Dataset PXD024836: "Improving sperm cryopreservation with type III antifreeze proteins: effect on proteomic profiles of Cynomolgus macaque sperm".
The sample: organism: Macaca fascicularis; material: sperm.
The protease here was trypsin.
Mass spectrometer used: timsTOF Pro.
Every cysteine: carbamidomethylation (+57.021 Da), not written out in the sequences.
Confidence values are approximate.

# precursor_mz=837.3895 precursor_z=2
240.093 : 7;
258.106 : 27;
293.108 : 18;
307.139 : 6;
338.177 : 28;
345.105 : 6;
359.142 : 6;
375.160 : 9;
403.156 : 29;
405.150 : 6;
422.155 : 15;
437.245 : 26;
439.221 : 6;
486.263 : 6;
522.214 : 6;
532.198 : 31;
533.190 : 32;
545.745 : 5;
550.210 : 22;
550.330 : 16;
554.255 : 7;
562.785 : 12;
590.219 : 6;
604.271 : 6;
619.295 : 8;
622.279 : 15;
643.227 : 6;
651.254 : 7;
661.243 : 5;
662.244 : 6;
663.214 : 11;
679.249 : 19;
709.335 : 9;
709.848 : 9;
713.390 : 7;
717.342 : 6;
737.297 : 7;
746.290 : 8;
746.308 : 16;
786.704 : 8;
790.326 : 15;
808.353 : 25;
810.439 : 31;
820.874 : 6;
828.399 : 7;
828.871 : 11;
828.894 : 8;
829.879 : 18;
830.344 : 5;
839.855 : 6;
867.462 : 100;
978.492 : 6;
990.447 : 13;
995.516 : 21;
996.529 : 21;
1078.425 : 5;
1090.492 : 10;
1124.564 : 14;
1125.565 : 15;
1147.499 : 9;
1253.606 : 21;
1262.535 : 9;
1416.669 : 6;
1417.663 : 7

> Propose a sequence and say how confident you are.
EQYEEQGPYIVYR - firm, 99%

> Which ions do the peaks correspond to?
338.177: y2 +YR; 437.245: y3 +V; 550.330: y4 +I; 713.390: y5 +Y; 810.439: y6 +P; 867.462: y7 +G; 995.516: y8 +Q; 1124.564: y9 +E; 562.785: y9(2+); 1253.606: y10 +E; 1416.669: y11 +Y; 258.106: b2 +EQ; 550.210: b4 +YE; 679.249: b5 +E; 978.492: y8-17; 240.093: b2-18; 403.156: b3-18; 532.198: b4-18; 533.190: b4-17; 661.243: b5-18; 522.214: a4; 651.254: a5; 828.871: precursor-17(2+); 293.108: int YE; 422.155: int YEE; 1125.565: y9 isotope; 1417.663: y11 isotope

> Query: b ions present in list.
b2, b4 and b5.